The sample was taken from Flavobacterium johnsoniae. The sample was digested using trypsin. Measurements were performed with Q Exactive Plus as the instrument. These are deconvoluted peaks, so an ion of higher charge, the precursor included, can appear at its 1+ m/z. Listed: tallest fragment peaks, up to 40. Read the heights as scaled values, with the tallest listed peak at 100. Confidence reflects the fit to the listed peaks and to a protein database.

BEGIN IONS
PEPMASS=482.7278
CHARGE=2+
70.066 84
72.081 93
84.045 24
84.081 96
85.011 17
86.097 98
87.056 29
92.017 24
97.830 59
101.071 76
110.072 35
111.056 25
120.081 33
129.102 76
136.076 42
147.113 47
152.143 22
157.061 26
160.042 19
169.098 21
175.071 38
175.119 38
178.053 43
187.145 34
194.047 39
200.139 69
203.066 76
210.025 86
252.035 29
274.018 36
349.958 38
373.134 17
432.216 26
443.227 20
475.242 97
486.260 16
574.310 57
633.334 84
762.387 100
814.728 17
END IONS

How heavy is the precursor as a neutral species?
963.441 Da, the result of (m/z minus 1.00728) times 2.

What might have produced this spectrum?
SDSTVWNR
How sure: 98%

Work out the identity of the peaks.
Imm-V (72.081); Imm-N (87.056); a2 (175.071); y1 (175.119); b2 (203.066); b4-H2O (373.134); y3 (475.242); y4 (574.310); y6 (762.387)

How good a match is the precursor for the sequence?
0.0 ppm, based on a calculated m/z of 482.7278.

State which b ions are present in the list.
b2.

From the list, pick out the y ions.
y1, y3, y4 and y6.

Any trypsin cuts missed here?
No missed sites.